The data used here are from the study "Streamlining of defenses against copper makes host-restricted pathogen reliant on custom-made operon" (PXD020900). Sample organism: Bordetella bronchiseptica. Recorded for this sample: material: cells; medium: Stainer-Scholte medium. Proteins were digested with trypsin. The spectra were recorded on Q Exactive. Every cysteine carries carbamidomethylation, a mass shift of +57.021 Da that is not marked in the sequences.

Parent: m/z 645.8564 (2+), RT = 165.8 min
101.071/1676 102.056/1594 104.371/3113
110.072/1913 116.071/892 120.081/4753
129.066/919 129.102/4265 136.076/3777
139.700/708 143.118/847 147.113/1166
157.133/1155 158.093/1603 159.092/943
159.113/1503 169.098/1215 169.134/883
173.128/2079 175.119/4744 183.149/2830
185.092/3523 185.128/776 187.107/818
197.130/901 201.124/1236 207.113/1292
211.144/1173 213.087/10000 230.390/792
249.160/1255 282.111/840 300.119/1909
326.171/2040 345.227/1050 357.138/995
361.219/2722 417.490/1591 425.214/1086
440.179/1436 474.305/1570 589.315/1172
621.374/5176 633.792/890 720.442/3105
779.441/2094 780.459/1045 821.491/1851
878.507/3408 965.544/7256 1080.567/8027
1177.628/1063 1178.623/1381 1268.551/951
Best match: LPDSGTVFISVR 99%
Mods: none
Explained intensity: 67%
Bonds covered: 10 of 11
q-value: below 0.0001
Protein: Carbamoyl phosphate synthase large chain (carB, A0ABR4R870)
Residues: 940-951
Species: Bordetella bronchiseptica
Precursor neutral mass: 1289.698 Da
Residues whose order the peaks leave open: S10-V11
Labelled peaks: {"120.081": "immonium F", "158.093": "y1-NH3", "159.113": "internal SV-CO", "169.098": "internal SV-H2O", "173.128": "internal TV-CO", "175.119": "y1", "183.149": "a2", "185.092": "internal PD-CO", "187.107": "internal SV", "201.124": "internal TV", "211.144": "b2", "213.087": "internal PD", "282.111": "internal PDS-H2O", "300.119": "internal PDS", "326.171": "b3", "357.138": "internal PDSG", "361.219": "y3", "474.305": "y4", "589.315": "y11 2+", "621.374": "y5", "720.442": "y6", "821.491": "y7", "878.507": "y8", "965.544": "y9", "1080.567": "y10", "1177.628": "y11", "1178.623": "y11 isotope"}